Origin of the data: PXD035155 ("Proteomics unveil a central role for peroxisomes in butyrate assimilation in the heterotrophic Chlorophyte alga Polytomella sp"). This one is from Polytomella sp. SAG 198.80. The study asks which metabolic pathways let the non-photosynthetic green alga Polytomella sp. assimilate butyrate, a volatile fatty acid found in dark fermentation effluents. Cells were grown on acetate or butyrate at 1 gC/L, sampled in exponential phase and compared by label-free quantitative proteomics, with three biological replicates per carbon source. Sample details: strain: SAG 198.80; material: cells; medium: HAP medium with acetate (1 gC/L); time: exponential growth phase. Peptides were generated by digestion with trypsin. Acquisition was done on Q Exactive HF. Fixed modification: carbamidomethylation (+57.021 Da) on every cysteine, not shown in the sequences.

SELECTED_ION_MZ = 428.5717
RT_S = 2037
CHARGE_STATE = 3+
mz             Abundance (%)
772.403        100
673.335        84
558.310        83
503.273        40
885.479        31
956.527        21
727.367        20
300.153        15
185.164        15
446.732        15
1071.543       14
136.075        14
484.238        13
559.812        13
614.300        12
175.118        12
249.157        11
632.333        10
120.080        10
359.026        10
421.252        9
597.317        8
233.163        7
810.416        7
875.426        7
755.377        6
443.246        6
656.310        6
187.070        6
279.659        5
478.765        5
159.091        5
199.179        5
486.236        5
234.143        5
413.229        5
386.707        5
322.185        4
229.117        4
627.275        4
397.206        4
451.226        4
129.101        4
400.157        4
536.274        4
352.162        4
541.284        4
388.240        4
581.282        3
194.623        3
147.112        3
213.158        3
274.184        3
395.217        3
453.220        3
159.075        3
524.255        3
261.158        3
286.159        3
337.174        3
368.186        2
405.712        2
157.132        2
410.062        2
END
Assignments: 175.118 [y1+], 274.184 [y2+], 421.252 [y3+], 558.310 [y4+], 279.659 [y4++], 673.335 [y5+], 337.174 [y5++], 772.403 [y6+], 386.707 [y6++], 885.479 [y7+], 443.246 [y7++], 956.527 [y8+], 478.765 [y8++], 1071.543 [y9+], 536.274 [y9++], 213.158 [b2+], 541.284 [y4-NH3+], 656.310 [y5-NH3+], 755.377 [y6-NH3+], 185.164 [a2+], 159.075 [internal DA-CO], 187.070 [internal DA], 229.117 [internal ID], 300.153 [internal IDA], 400.157 [internal DHF], 120.080 [Imm-F]
Putative peptide: VIDALVDHFVR
ID confidence: 0.99
PTMs: none
Chemical formula: C59H94N16O16
Calculated monoisotopic mass: 1282.7034 Da
Precursor error: -7.9 ppm
Share of listed intensity explained: 63%
Bonds covered: 9 of 10
Protein: Bystin (PPAR00522_LOCUS11729, A0A7S0YKP1)
Order not fixed by the main ion series: V1-I2